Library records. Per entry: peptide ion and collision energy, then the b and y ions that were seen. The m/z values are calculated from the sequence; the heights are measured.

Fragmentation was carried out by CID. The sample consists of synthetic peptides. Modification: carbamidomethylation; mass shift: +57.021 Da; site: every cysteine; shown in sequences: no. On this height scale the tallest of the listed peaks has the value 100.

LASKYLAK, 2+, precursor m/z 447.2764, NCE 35
- 147.11(8%) <y1>
- 185.13(22%) <b2>
- 200.63(2%) <b4++>
- 218.15(6%) <y2>
- 272.16(3%) <b3>
- 331.23(4%) <y3>
- 355.22(52%) <y6++>
- 390.73(56%) <y7++>
- 400.26(2%) <b4>
- 494.30(22%) <y4>
- 563.32(8%) <b5>
- 622.39(10%) <y5>
- 676.40(8%) <b6>
- 709.42(100%) <y6>
- 747.44(23%) <b7>
- 780.46(21%) <y7>

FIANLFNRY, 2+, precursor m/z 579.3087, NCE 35
- 182.08(6%) <y1>
- 261.16(2%) <b2>
- 332.20(13%) <b3>
- 338.18(15%) <y2>
- 413.71(1%) <y6++>
- 446.24(22%) <b4>
- 449.23(3%) <y7++>
- 452.23(37%) <y3>
- 488.77(54%) <b8++>
- 505.77(3%) <y8++>
- 559.32(47%) <b5>
- 599.29(100%) <y4>
- 706.39(15%) <b6>
- 712.38(21%) <y5>
- 820.44(6%) <b7>
- 826.42(51%) <y6>
- 897.46(3%) <y7>
- 976.54(26%) <b8>

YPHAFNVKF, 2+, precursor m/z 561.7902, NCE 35
- 294.18(2%) <y2>
- 398.18(1%) <b3>
- 431.73(100%) <y7++>
- 479.25(7%) <b8++>
- 480.26(4%) <y8++>
- 654.36(2%) <y5>
- 725.40(2%) <y6>
- 829.40(9%) <b7>
- 862.46(3%) <y7>
- 957.49(1%) <b8>

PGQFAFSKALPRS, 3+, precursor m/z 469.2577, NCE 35
- 155.08(4%) <b2>
- 262.15(1%) <y2>
- 272.17(1%) <y5++>
- 283.14(14%) <b3>
- 336.21(8%) <y6++>
- 359.20(38%) <y3>
- 379.73(12%) <y7++>
- 430.21(8%) <b4>
- 432.22(2%) <b8++>
- 453.26(12%) <y8++>
- 472.29(4%) <y4>
- 488.78(15%) <y9++>
- 501.25(12%) <b5>
- 524.28(4%) <b10++>
- 543.32(81%) <y5>
- 562.32(39%) <y10++>
- 626.35(57%) <y11++>
- 648.31(12%) <b6>
- 650.86(3%) <b12++>
- 654.86(100%) <y12++>
- 671.42(8%) <y6>
- 735.35(5%) <b7>
- 758.45(9%) <y7>
- 863.44(4%) <b8>
- 905.52(3%) <y8>
- 934.48(1%) <b9>
- 976.56(1%) <y9>

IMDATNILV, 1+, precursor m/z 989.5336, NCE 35
- 458.30(1%) <y4>
- 532.24(2%) <b5>
- 559.34(1%) <y5>
- 630.38(1%) <y6>
- 646.29(14%) <b6>
- 745.41(2%) <y7>
- 759.37(100%) <b7>
- 872.45(75%) <b8>

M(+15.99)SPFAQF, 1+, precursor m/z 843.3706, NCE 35
- 294.14(1%) <y2>
- 365.18(2%) <y3>
- 479.20(9%) <b4>
- 550.23(26%) <b5>
- 609.30(100%) <y5>
- 678.29(61%) <b6>
- 696.34(4%) <y6>

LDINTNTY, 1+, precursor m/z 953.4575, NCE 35
- 342.20(1%) <b3>
- 397.17(4%) <y3>
- 456.25(16%) <b4>
- 498.22(9%) <y4>
- 557.29(49%) <b5>
- 612.26(16%) <y5>
- 671.34(59%) <b6>
- 725.35(35%) <y6>
- 772.38(100%) <b7>

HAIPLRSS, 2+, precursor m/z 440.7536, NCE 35
- 209.10(61%) <b2>
- 210.12(4%) <b4++>
- 322.19(31%) <b3>
- 344.72(5%) <b6++>
- 388.23(4%) <b7++>
- 419.24(3%) <b4>
- 532.32(2%) <b5>
- 559.32(100%) <y5>
- 672.40(59%) <y6>
- 743.44(22%) <y7>

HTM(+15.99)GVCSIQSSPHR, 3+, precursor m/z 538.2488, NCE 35
- 156.59(1%) <y2++>
- 175.12(5%) <y1>
- 205.12(4%) <y3++>
- 239.11(3%) <b2>
- 248.63(3%) <y4++>
- 271.62(8%) <b5++>
- 292.15(4%) <y5++>
- 312.18(4%) <y2>
- 351.64(6%) <b6++>
- 356.18(7%) <y6++>
- 386.15(10%) <b3>
- 395.15(7%) <b7++>
- 409.23(40%) <y3>
- 412.72(6%) <y7++>
- 443.17(28%) <b4>
- 451.70(10%) <b8++>
- 456.24(4%) <y8++>
- 496.26(31%) <y4>
- 515.73(4%) <b9++>
- 542.24(13%) <b5>
- 559.24(8%) <b10++>
- 583.29(76%) <y5>
- 585.79(4%) <y10++>
- 602.76(2%) <b11++>
- 614.30(1%) <y11++>
- 687.82(10%) <y12++>
- 702.27(17%) <b6>
- 711.35(100%) <y6>
- 719.81(18%) <b13++>
- 738.34(10%) <y13++>
- 789.30(35%) <b7>
- 824.44(4%) <y7>
- 902.39(18%) <b8>
- 911.47(4%) <y8>
- 1030.44(3%) <b9>

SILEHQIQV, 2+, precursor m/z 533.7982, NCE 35
- 201.12(5%) <b2>
- 246.14(14%) <y2>
- 314.21(2%) <b3>
- 359.23(1%) <y3>
- 411.23(11%) <b7++>
- 433.74(9%) <y7++>
- 443.25(3%) <b4>
- 475.26(100%) <b8++>
- 580.31(1%) <b5>
- 624.35(3%) <y5>
- 708.37(4%) <b6>
- 753.39(3%) <y6>
- 821.45(51%) <b7>
- 866.47(11%) <y7>
- 949.51(10%) <b8>

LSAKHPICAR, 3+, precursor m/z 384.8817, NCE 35
- 200.63(2%) <b4++>
- 201.12(7%) <b2>
- 260.14(1%) <y4++>
- 269.16(2%) <b5++>
- 308.67(92%) <y5++>
- 374.23(5%) <b7++>
- 377.19(15%) <y6++>
- 400.26(2%) <b4>
- 406.19(28%) <y3>
- 441.24(4%) <y7++>
- 476.76(51%) <y8++>
- 519.27(34%) <y4>
- 520.28(100%) <y9++>
- 537.31(8%) <b5>
- 616.32(15%) <y5>
- 753.38(7%) <y6>

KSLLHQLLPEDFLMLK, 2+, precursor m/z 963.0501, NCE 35
- 329.22(2%) <b3>
- 391.24(6%) <y3>
- 442.30(5%) <b4>
- 496.76(3%) <y8++>
- 504.32(5%) <y4>
- 515.82(2%) <b9++>
- 553.30(3%) <y9++>
- 579.36(16%) <b5>
- 580.35(5%) <b10++>
- 609.84(3%) <y10++>
- 637.86(3%) <b11++>
- 651.39(39%) <y5>
- 673.87(5%) <y11++>
- 707.42(16%) <b6>
- 711.39(18%) <b12++>
- 742.40(24%) <y12++>
- 766.42(11%) <y6>
- 767.94(24%) <b13++>
- 820.50(29%) <b7>
- 833.46(65%) <b14++>
- 855.49(24%) <y14++>
- 890.00(73%) <b15++>
- 895.46(5%) <y7>
- 899.00(60%) <y15++>
- 933.59(90%) <b8>
- 992.51(100%) <y8>
- 1105.60(45%) <y9>
- 1159.68(5%) <b10>
- 1218.68(31%) <y10>
- 1274.71(35%) <b11>
- 1346.74(15%) <y11>
- 1421.78(5%) <b12>
- 1483.80(18%) <y12>
- 1534.86(8%) <b13>
- 1596.88(3%) <y13>
- 1665.90(15%) <b14>
- 1778.99(5%) <b15>
- 1797.00(3%) <y15>

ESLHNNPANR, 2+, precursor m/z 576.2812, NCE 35
- 411.70(73%) <y7++>
- 457.25(82%) <y4>
- 467.22(27%) <b4>
- 468.24(36%) <y8++>
- 511.76(36%) <y9++>
- 571.29(36%) <y5>
- 685.34(100%) <y6>
- 695.31(18%) <b6>
- 822.40(18%) <y7>